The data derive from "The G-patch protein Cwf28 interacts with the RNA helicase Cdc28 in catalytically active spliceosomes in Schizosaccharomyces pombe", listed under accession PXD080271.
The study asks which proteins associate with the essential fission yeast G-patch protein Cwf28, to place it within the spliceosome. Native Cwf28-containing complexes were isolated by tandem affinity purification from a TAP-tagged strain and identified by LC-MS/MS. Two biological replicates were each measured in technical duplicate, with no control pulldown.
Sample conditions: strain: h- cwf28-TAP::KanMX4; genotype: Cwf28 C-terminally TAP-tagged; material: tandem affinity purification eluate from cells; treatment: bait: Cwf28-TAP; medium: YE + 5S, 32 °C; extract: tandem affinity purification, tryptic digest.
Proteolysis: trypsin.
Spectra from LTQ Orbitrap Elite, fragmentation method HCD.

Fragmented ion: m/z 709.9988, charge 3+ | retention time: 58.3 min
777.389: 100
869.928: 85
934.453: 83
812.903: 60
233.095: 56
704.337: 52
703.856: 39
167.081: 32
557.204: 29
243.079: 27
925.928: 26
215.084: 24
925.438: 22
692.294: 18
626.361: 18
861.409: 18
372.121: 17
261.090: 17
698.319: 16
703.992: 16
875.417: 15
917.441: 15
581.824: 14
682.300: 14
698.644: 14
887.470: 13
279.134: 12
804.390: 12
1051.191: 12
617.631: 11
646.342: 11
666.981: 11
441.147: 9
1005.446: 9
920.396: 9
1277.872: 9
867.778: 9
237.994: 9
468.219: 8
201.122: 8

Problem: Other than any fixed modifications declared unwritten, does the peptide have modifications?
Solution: No modification to report.

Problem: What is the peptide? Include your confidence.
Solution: EMENAFDEFKNFTIQHK
Posterior probability: 0.99

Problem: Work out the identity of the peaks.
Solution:
233.095 a_2
243.079 b_2-H2O
261.090 b_2
372.121 b_3-H2O
557.204 b_5-H2O
581.824 y_9++
626.361 y_5
646.342 y_10++
666.981 y_16+++
703.856 y_11++
703.992 precursor-H2O+++
777.389 y_12++
804.390 y_13-NH3++
812.903 y_13++
861.409 y_14-NH3++
869.928 y_14++
887.470 y_7
925.438 y_15-H2O++
934.453 y_15++